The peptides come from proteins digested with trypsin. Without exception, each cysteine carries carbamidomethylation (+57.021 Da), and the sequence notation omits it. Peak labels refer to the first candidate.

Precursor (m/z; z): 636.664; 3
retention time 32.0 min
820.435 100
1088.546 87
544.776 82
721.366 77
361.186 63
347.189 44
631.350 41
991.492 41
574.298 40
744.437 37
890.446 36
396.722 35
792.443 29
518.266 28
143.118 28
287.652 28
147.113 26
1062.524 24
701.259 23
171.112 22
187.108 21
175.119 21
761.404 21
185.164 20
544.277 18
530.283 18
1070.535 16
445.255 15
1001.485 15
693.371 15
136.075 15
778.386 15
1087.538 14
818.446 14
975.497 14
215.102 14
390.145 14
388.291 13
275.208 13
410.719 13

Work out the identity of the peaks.
147.113	y1
275.208	y2
287.652	b5^2
361.186	b6^2
388.291	y3
410.719	b7^2
445.255	b4
544.776	y9^2
574.298	b5
693.371	a6
701.259	internal PTEEED
721.366	b6
761.404	y6
792.443	a7
820.435	b7
890.446	y7
991.492	y8
1070.535	y9-H2O
1088.546	y9

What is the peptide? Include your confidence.
PPLHEFVPTEEEDIKK
Posterior probability: 99%

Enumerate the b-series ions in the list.
b4, b5, b6 and b7.